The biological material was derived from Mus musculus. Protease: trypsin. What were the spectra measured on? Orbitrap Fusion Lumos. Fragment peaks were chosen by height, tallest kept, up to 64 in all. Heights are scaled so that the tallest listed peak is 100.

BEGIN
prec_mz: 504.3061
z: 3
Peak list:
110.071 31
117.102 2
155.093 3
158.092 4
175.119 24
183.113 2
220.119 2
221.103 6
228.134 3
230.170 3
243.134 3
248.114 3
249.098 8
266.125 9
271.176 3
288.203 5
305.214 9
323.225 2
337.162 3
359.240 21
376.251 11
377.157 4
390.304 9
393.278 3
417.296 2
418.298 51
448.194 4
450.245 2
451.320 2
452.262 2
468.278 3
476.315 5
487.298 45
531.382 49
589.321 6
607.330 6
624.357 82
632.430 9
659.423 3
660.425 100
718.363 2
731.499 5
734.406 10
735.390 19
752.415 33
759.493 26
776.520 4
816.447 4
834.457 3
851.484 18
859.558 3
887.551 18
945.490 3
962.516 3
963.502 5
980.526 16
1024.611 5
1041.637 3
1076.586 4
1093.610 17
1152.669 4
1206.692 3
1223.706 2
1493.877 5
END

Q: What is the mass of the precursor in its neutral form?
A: It comes to 1509.896 Da, via (m/z − 1.00728) × 3.

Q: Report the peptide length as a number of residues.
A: A total of 10 residues.

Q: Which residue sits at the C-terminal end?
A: R, that is, arginine.

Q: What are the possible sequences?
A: [TMTpro]-LLEVQHQALR
Match confidence: 0.99
Runners-up: n/a

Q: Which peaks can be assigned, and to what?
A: H immonium at 110.071, y(1)-NH3 at 158.092, y(1) at 175.119, internal-VQ at 228.134, internal-LE at 243.134, internal-QH at 266.125, y(2)-NH3 at 271.176, y(2) at 288.203, cleaved tag at 305.214, internal-HQA at 337.162, y(3) at 359.240, a(1) at 390.304, b(1) at 418.298, internal-HQAL at 450.245, y(4) at 487.298, b(2) at 531.382, y(5)-NH3 at 607.330, y(5) at 624.357, a(3) at 632.430, b(3) at 660.425, a(4) at 731.499, y(6)-NH3 at 735.390, y(6) at 752.415, b(4) at 759.493, y(7)-NH3 at 834.457, y(7) at 851.484, a(5) at 859.558, b(5) at 887.551, y(8)-H2O at 962.516, y(8)-NH3 at 963.502, y(8) at 980.526, b(6) at 1024.611, y(9)-NH3 at 1076.586, y(9) at 1093.610, b(7) at 1152.669, b(8) at 1223.706

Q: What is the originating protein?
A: Unconventional myosin-VIIb (Myo7b, Q99MZ6), residues 358 to 367.

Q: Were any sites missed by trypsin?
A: None.

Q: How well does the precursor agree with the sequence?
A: The theoretical m/z is 504.3057, which gives an error of +0.8 ppm.